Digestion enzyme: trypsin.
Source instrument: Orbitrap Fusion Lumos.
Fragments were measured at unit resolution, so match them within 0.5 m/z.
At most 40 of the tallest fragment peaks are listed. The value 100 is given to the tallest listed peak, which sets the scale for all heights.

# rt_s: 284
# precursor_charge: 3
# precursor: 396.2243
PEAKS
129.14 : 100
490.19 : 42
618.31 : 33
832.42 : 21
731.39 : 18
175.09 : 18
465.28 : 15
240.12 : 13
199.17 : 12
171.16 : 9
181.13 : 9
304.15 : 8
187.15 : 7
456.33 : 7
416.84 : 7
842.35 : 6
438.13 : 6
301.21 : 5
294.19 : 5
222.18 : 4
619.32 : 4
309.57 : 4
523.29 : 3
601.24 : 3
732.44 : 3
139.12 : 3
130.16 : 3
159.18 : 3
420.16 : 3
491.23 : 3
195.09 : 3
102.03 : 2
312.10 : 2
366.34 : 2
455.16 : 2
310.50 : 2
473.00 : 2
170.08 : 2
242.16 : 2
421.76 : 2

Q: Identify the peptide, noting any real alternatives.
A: EKPTIKWER
Est. probability: 0.99

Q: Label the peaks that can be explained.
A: {"175.09": "y1", "304.15": "y2", "490.19": "y3", "618.31": "y4", "309.57": "y4²⁺", "731.39": "y5", "366.34": "y5²⁺", "832.42": "y6", "416.84": "y6²⁺", "465.28": "y7²⁺", "601.24": "y4-NH3", "240.12": "b2-H2O", "102.03": "a1", "159.18": "Imm-W", "491.23": "y3 isotope", "619.32": "y4 isotope", "732.44": "y5 isotope"}

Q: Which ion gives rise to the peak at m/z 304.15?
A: Identity of m/z 304.15: y2 - the last 2 residues (ER), charge 1+.